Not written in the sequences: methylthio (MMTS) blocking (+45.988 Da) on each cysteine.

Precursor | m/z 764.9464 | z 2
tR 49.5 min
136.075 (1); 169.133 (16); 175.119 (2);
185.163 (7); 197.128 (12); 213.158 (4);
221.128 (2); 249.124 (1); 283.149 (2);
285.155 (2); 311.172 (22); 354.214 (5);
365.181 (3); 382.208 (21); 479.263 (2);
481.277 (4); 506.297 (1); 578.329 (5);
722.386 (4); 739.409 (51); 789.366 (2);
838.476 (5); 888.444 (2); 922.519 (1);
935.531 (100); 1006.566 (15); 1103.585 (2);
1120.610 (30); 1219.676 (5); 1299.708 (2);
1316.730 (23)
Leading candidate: VIPVNAPVPPELQR
ID confidence: firm
Other possibilities: none close
Modified residues: none
Chemical formula: C70H117N19O19
Mass error: +0.6 ppm
Cleavages seen: 8 of 13
What each peak is:
169.133,internal PV-CO
175.119,y1
185.163,a2
197.128,internal PV
213.158,b2
285.155,internal VNA
311.172,internal PVN
382.208,internal PVNA
479.263,internal PVNAP
506.297,b5-NH3
578.329,internal PVNAPV
722.386,y6-NH3
739.409,y6
838.476,y7
935.531,y8
1006.566,y9
1103.585,y10-NH3
1120.610,y10
1219.676,y11
1299.708,y12-NH3
1316.730,y12

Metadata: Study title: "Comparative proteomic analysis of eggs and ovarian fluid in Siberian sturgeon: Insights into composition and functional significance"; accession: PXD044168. The analysed material came from Acipenser baerii. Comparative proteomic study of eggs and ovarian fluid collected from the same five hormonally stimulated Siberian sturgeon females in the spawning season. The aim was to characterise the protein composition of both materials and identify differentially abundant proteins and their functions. Peptides were generated by digestion with trypsin. Recorded on Orbitrap Exploris 480.